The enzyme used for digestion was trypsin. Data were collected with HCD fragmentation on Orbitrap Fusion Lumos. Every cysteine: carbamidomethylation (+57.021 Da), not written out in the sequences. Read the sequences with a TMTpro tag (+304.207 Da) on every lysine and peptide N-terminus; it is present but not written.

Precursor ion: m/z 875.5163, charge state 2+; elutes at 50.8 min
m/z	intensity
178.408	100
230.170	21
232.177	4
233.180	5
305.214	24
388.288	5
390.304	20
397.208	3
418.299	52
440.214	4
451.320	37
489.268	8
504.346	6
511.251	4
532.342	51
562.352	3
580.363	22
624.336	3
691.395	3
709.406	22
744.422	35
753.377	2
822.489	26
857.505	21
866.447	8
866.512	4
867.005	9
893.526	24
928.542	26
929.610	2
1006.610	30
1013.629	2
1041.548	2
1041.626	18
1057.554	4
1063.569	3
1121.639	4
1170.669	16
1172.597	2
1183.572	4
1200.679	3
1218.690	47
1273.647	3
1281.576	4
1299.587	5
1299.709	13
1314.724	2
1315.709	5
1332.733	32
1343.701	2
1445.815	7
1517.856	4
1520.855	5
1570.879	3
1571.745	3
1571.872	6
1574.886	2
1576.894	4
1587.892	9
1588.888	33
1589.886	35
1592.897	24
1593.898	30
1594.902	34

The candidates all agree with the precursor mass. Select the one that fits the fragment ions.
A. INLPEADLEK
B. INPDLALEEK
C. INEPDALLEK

Pick B, INPDLALEEK.

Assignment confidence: firm, 99%
Assigned peaks: 418.30: b1; 532.34: b2; 1218.69: y8; 451.32: y1; 744.42: b4; 1332.73: y9; 1006.61: y6; 822.49: y4; 928.54: b6; 893.53: y5; 305.21: whole tag; 580.36: y2; 709.41: y3; 857.51: b5; 390.30: a1; 1041.63: b7; 1170.67: b8; 1299.71: b9; 867.01: prec-NH3^2+; 504.35: a2; 1315.71: y9-NH3; 866.51: prec-H2O^2+; 440.21: NPDL internal; 1121.64: y7; 397.21: PDLA internal; 691.40: y3-H2O; 562.35: y2-H2O; 1200.68: y8-H2O; 1013.63: a7; 1314.72: y9-H2O